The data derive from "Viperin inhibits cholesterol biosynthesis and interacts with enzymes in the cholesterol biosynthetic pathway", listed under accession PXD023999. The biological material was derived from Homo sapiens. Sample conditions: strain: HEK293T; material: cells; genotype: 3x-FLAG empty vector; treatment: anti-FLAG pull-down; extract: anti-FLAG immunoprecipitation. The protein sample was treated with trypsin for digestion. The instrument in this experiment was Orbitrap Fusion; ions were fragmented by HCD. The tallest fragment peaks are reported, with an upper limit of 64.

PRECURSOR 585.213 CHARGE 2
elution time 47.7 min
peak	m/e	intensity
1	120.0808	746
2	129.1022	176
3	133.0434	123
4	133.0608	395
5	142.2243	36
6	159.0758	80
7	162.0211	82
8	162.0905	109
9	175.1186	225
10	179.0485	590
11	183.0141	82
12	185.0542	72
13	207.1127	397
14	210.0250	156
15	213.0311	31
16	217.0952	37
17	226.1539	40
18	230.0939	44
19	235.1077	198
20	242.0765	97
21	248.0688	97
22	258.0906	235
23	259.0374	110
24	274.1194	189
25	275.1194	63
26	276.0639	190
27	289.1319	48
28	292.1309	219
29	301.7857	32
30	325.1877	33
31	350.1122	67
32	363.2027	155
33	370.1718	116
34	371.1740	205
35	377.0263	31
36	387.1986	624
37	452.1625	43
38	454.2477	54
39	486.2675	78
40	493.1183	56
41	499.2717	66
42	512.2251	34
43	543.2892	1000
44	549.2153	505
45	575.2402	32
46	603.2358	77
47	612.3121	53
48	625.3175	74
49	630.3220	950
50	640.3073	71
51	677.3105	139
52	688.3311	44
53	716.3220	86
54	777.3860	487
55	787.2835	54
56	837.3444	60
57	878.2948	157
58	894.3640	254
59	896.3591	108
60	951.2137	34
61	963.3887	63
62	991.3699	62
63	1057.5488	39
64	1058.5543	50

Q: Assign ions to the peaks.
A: 133.0434 imm C(cam), 179.0485 y1, 248.0688 a2, 274.1194 y2-H2O, 276.0639 b2, 292.1309 y2, 371.1740 internal PC(cam)I, 452.1625 y3, 493.1183 b4, 499.2717 internal KPC(cam)I, 549.2153 y4, 677.3105 y5, 837.3444 y6, 878.2948 b7, 894.3640 y7, 963.3887 a8, 991.3699 b8

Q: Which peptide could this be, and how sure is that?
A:
- DC(cam)GC(cam)KPC(cam)IC(cam) [very high, 99%]